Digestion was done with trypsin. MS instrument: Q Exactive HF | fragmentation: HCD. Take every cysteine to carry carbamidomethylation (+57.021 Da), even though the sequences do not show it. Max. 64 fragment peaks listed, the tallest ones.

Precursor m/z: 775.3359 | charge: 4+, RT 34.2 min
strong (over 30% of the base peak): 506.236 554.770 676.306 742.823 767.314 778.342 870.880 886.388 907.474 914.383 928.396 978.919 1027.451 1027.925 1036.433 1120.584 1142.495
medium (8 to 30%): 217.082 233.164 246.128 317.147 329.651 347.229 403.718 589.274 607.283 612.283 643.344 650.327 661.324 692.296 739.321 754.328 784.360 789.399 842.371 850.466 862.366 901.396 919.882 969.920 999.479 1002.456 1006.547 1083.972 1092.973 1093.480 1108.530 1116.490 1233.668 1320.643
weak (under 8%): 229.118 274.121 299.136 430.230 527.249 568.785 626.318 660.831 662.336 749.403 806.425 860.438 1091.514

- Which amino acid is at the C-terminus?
  Arginine (R)

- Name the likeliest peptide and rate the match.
  - RFSDTCFLDTDGQATCDACAPGYTGRR: confident

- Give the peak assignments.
    217.082 DT internal
  229.118 LD internal
  403.718 y7 2+
  430.230 y8-H2O 2+
  506.236 b4
  554.770 y10 2+
  589.274 b5-H2O
  607.283 b5
  612.283 y11 2+
  692.296 y12 2+
  739.321 a6
  742.823 y13 2+
  767.314 b6
  778.342 y14 2+
  789.399 y7-NH3
  806.425 y7
  842.371 y15 2+
  860.438 y8-NH3
  862.366 y16-NH3 2+
  870.880 y16 2+
  886.388 a7
  914.383 b7
  919.882 y17-NH3 2+
  928.396 y17 2+
  969.920 y18-H2O 2+
  978.919 y18 2+
  1027.925 y19-NH3 2+
  1036.433 y19 2+
  1083.972 y20-H2O 2+
  1091.514 y10-NH3
  1092.973 y20 2+
  1093.480 y20 2+ isotope
  1108.530 y10
  1142.495 b9
Another precursor seems to contribute: TSQLNVGTSTDVSLK/2 at m/z 775.41, with b3 317.147, y3 347.229, b6 643.344, y7 749.403, y9 907.474, y10 1006.547, y11 1120.584, y12 1233.668